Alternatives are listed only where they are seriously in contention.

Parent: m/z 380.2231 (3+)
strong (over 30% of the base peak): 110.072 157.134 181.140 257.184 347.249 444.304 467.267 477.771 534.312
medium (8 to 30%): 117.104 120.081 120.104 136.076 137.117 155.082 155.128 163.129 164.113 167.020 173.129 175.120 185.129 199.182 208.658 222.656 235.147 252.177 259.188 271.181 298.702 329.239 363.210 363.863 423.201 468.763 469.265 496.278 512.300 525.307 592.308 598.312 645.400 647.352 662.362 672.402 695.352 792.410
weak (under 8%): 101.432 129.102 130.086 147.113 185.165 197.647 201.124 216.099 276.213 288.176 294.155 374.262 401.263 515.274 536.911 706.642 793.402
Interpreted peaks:
  181.14 y1
  252.18 y2
  467.27 y4
  598.31 y5
  695.35 y6
  792.41 y7
  477.77 y8^2
  534.31 y9^2
  185.13 b2
  347.25 b3
  444.30 b4
  222.66 b4^2
  271.18 b5^2
  672.40 b6
  163.13 y1-H2O
  164.11 y1-NH3
  235.15 y2-NH3
  363.21 y3-NH3
  468.76 y8-H2O^2
  469.27 y8-NH3^2
  525.31 y9-H2O^2
  329.24 b3-H2O
  157.13 a2
  216.10 int. SQ
  276.21 int. LR[+6.0201]
ID: ALR[+6.0201]PPMSQAR[+6.0201]
Assignment confidence: secure
Next best: -
Mass error: -0.4 ppm | Protein match: Calcyphosin (CAPS, Q13938) | Protein positions: 171-180 | Protein's organism: Homo sapiens | Measured neutral mass: 1137.647 Da

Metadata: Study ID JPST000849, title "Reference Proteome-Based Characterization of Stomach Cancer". Material from Homo sapiens was analysed. Experimental condition: strain: SNU-1; material: cells; health: stomach cancer; fraction: fraction 7. Digested with trypsin. Instrument and fragmentation method: Q Exactive, HCD.